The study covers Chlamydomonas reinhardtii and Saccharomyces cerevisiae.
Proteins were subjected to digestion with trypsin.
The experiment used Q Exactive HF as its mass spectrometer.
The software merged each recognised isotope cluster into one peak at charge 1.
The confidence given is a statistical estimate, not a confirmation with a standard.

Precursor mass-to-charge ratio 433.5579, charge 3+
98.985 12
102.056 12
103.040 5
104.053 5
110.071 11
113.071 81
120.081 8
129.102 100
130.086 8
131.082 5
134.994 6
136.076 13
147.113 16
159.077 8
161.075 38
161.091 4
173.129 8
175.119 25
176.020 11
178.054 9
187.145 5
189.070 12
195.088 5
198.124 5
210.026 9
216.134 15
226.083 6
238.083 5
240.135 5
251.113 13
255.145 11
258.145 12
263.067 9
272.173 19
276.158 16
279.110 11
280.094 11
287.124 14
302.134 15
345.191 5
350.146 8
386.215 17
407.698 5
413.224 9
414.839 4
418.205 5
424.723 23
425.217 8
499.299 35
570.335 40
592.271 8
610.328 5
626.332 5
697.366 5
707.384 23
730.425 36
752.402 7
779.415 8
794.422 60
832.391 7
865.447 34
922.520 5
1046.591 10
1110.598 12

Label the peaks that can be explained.
104.053 imm M; 120.081 imm F; 129.102 y1-H2O; 130.086 y1-NH3; 147.113 y1; 161.075 a2; 189.070 b2; 626.332 y5; 697.366 y6; 730.425 y7-CH4SO; 794.422 y7; 922.520 y8; 1046.591 y10-CH4SO; 1110.598 y10

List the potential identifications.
{"GMTSKPAGFM[Oxidation]KK": "almost certain"}

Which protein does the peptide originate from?
Small ribosomal subunit protein uS19 (RPS15, Q01855, Saccharomyces cerevisiae), residues 48 to 59.

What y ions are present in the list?
y1, y5, y6, y7, y8 and y10.

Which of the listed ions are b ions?
b2.